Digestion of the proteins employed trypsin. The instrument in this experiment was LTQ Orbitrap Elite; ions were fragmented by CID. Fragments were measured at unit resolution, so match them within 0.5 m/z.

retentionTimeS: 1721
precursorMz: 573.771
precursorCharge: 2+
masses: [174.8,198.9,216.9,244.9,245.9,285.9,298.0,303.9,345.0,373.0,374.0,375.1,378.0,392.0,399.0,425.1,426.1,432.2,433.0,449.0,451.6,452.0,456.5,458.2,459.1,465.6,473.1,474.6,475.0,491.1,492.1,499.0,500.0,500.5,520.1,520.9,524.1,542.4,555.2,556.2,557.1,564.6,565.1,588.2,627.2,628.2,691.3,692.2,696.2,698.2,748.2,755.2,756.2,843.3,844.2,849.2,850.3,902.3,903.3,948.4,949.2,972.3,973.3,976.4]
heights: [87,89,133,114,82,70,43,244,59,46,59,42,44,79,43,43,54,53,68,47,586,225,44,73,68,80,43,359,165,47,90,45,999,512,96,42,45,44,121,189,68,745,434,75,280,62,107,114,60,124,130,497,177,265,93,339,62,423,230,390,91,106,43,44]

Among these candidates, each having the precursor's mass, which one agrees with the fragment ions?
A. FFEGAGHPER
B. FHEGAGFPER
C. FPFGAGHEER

The answer is FPFGAGHEER, option C. The b and y ion matches total 7 for A, 8 for B and 16 for C.

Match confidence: very strong, 99%
Peak annotations: 244.9 is b2; 303.9 is y2; 374.0 is b3-H2O; 378.0 is y7++; 392.0 is b3; 433.0 is y3; 449.0 is b4; 451.6 is y8++; 492.1 is a5; 500.0 is y9++; 520.1 is b5; 564.6 is precursor-H2O++; 627.2 is y5; 628.2 is y5 13C; 696.2 is b7-H2O; 698.2 is y6; 755.2 is y7; 756.2 is y7 13C; 843.3 is b8; 844.2 is b8 13C; 902.3 is y8; 903.3 is y8 13C; 972.3 is b9; 973.3 is b9 13C